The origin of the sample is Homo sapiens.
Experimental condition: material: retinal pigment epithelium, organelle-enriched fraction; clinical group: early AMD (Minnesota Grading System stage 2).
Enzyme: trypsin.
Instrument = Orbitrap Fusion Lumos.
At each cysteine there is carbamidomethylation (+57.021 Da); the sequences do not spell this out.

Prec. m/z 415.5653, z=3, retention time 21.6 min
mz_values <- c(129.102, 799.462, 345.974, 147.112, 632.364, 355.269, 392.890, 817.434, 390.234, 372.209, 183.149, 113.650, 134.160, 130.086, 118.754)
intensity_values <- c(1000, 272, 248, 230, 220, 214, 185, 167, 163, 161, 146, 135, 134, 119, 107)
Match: KVAEGQELKDK (fairly high)
PTMs: none | Elemental formula: C53H93N15O19 | Mass error: -2.5 ppm | Share of listed intensity explained: 54% | Protein match: Delta(14)-sterol reductase TM7SF2 (TM7SF2, O76062) | Protein positions: 83-93 | Species: Homo sapiens | Neutral mass: 1243.674 Da | Order not fixed by the main ion series: K1-E4, G5-Q6, E7-L8, K9-D10
Assignments:
129.10	y1-H2O+
147.11	y1+
632.36	y5+
817.43	y7+
390.23	y3+
130.09	y1-NH3+